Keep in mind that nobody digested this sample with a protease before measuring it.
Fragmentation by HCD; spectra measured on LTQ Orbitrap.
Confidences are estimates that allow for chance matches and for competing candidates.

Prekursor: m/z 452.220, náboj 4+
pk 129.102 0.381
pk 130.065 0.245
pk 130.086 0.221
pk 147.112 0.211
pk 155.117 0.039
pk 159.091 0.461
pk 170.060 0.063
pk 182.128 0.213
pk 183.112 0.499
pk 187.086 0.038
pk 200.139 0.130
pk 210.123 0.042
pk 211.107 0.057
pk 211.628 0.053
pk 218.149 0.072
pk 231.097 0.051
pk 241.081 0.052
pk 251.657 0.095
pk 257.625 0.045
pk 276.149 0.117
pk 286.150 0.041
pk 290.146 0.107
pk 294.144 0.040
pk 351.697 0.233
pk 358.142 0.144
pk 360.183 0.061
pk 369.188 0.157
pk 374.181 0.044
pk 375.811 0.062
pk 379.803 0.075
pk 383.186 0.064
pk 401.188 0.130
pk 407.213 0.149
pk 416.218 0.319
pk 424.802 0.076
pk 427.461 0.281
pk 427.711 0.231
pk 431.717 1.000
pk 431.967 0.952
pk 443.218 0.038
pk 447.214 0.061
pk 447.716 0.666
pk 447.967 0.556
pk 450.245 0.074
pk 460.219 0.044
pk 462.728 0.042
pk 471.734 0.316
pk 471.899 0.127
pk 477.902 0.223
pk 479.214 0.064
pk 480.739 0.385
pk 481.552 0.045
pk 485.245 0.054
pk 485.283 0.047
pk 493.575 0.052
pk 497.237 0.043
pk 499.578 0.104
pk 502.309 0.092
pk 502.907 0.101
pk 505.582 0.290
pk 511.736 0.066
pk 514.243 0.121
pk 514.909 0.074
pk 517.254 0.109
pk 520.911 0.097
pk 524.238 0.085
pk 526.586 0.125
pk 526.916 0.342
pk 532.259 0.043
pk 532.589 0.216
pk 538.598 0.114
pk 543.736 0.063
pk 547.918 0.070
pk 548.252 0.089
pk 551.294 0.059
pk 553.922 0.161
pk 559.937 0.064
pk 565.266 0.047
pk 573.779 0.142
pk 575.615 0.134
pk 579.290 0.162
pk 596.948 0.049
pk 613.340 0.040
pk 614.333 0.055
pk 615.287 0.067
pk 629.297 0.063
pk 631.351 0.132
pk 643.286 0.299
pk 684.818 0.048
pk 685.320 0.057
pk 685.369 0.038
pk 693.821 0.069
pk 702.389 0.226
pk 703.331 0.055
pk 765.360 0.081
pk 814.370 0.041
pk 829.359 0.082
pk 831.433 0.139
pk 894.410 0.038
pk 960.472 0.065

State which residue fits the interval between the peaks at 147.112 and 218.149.
The spacing comes out at 71.037. That corresponds to alanine (A), residue mass 71.037.

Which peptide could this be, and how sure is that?
QVM(+15.99)REWEEAERQAK
Chance of being right: 99%

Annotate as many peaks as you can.
447.716	precursor-H2O++++
447.967	precursor-NH3++++
159.091	W immonium
480.739	y8++
129.102	y1-H2O+
526.916	y12+++
416.218	y7++
471.734	y8-H2O++
643.286	b5-NH3+
351.697	y6++
702.389	y6+
477.902	y11+++
130.086	y1-NH3+
147.112	y1+
553.922	b13+++
407.213	y7-H2O++
358.142	b3-NH3+
573.779	y9++
831.433	y7+
631.351	y5+
200.139	a2+
514.243	b4-NH3+
251.657	y4++
502.309	y4+
829.359	b6-NH3+
218.149	y2+
960.472	y8+
559.937	y13+++
479.214	b7-H2O++
629.297	y10-H2O++
543.736	b8-H2O++
211.107	b2-NH3+
485.245	internal-AERQ
565.266	y9-NH3++
485.283	y4-NH3+
257.625	b4-NH3++
210.123	b2-H2O+
286.150	internal-RE
613.340	y5-H2O+

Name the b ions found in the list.
b13.

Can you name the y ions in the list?
y1, y2, y4, y5, y6, y7, y8, y9, y11, y12 and y13.